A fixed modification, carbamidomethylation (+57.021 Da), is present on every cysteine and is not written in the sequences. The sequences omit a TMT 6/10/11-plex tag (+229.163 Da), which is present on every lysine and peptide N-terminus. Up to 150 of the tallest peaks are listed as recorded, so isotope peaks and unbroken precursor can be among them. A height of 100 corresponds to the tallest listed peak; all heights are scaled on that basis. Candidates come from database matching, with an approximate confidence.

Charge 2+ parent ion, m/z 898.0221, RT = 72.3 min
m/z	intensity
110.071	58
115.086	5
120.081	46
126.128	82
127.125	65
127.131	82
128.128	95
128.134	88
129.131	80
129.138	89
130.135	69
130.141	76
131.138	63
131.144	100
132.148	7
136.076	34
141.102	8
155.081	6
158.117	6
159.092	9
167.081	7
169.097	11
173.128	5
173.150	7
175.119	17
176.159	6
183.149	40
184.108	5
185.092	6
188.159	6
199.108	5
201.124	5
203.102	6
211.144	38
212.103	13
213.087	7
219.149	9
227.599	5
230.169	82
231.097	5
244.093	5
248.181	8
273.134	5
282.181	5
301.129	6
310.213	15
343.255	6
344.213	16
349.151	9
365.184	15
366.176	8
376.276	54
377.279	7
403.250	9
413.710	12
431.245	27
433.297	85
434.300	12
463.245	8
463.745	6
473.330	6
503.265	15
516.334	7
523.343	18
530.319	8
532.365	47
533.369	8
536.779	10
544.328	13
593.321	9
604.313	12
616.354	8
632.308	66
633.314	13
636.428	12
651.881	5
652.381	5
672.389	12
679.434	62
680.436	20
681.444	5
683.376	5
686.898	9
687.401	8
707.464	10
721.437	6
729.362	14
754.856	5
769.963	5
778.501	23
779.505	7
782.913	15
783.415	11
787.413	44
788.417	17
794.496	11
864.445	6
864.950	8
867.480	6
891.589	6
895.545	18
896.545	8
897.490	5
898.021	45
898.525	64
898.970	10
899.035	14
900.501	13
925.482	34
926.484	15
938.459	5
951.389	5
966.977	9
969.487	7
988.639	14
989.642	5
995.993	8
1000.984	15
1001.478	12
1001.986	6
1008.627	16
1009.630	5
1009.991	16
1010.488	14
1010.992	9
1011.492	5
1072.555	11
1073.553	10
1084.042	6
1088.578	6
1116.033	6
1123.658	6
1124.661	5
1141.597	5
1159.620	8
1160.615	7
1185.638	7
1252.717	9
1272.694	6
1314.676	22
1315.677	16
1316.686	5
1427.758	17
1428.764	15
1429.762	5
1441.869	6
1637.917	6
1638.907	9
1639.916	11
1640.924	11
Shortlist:
* NSIQDITSALFK 99%
Modified residues: only the fixed ones | Elemental formula: C75[13C]8H137N17[15N]2O24 | Monoisotopic mass: 1794.0293 Da | Error: +0.2 ppm | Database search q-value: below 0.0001 | Residues whose order the peaks leave open: none
What each peak is: y1 at 376.276 | y2 at 523.343 | y3 at 636.428 | y4 at 707.464 | y5 at 794.496 | y6 at 895.545 | y7 at 1008.627 | y8 at 1123.658 | b1 at 344.213 | b2 at 431.245 | b3 at 544.328 | b4 at 672.389 | b5 at 787.413 | b6 at 900.501 | b8 at 1088.578 | b9 at 1159.620 | b10 at 1272.694 | b9-H2O at 1141.597 | a2 at 403.250 | a3 at 516.334 | parent 2+ at 898.021 | Imm-F at 120.081 | whole tag at 230.169 | reporter ion at 126.128 | reporter ion at 127.125 | reporter ion at 127.131 | reporter ion at 128.128 | reporter ion at 128.134 | reporter ion at 129.131 | reporter ion at 129.138 | reporter ion at 130.135 | reporter ion at 130.141 | reporter ion at 131.138 | reporter ion at 131.144 | reporter ion isotope at 132.148 | y1 isotope at 377.279 | b5 isotope at 788.417 | y6 isotope at 896.545 | parent 2+ isotope at 898.525 | parent 2+ 2nd isotope at 899.035 | y7 isotope at 1009.630 | y8 isotope at 1124.661 | b9 isotope at 1160.615

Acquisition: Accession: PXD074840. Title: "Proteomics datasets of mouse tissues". Sample organism: Mus musculus. Sample conditions: strain: C57BL/6N; sex: male and female mixed in TMT set. The enzyme used for digestion was trypsin. Instrument: Orbitrap Exploris 240 (fragmentation by HCD).